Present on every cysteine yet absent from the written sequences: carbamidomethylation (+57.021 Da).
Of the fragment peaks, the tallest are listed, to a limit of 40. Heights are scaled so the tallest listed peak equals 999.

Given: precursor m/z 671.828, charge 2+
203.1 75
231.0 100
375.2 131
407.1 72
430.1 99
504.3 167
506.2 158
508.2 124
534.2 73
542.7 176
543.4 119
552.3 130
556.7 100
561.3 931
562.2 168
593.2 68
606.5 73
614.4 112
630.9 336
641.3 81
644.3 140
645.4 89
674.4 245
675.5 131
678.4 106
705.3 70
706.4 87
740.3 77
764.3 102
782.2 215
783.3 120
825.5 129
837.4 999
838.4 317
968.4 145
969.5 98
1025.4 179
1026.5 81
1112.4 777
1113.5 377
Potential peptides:
1. MVSGMYLGEISR | 0.99
Calculated monoisotopic mass: 1341.6421 Da
Source protein: Phosphotransferase (TCDM_04644, V5BQ43)
Position in protein: 305-316
Taxon: Trypanosoma cruzi
Measured neutral mass: 1341.641 Da
Peaks accounted for: a2 at 203.1 | b2 at 231.0 | b4 or y3 at 375.2 | y4 at 504.3 | b5 at 506.2 | y10^2 at 556.7 | y5 at 561.3 | y5 isotope at 562.2 | y11^2 at 606.5 | y6 at 674.4 | y6 isotope at 675.5 | b7-18 at 764.3 | y7 at 837.4 | y7 isotope at 838.4 | y8 at 968.4 | y8 isotope at 969.5 | y9 at 1025.4 | y9 isotope at 1026.5 | y10 at 1112.4 | y10 isotope at 1113.5

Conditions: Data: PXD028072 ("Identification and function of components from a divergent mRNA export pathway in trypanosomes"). Sample source (organism): Trypanosoma cruzi Dm28c. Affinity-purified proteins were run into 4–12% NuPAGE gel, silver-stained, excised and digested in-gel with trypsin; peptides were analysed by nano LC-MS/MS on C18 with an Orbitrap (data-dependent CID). Sample details: strain: Dm28c; genotype: wild type. The protease here was trypsin. MS instrument: LTQ Orbitrap XL ETD. Fragment masses are of low resolution, good to about 0.5 m/z.